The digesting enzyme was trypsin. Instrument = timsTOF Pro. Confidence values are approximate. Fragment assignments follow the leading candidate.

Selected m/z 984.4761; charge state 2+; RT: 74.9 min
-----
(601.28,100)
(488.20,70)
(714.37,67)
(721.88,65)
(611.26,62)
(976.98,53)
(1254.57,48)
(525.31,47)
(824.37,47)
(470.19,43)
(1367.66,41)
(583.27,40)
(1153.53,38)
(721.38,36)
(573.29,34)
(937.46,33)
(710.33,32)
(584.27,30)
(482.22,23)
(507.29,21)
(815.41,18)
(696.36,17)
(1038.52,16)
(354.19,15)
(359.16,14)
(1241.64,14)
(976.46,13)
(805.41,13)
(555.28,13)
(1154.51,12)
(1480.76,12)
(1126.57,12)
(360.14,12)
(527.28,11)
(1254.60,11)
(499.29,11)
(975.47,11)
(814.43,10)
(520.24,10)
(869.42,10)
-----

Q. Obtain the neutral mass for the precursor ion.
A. 1966.938 Da; that is (m/z − 1.00728) times 2.

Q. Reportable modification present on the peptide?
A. Yes: carbamidomethylation on C14.

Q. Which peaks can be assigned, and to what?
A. {"TEQ internal": 359.16, "b3": 360.14, "b4-H2O": 470.19, "y3": 482.22, "b4": 488.20, "a5": 573.29, "b5-H2O": 583.27, "b5-NH3": 584.27, "b5": 601.28, "y4": 611.26, "b6-H2O": 696.36, "y5": 710.33, "b6": 714.37, "b7": 815.41, "y6": 824.37, "y14++": 869.42, "y7": 937.46, "parent-H2O++": 975.47, "y8": 1038.52, "b10-H2O": 1126.57, "y9": 1153.53, "y10": 1254.57, "y11": 1367.66, "y12": 1480.76}

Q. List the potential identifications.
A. ETEQILTDTLNVEC[Carbamidomethyl]FR
Reliability: 0.99
Other contenders: none in contention

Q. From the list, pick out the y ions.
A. y3, y4, y5, y6, y7, y8, y9, y10, y11, y12 and y14.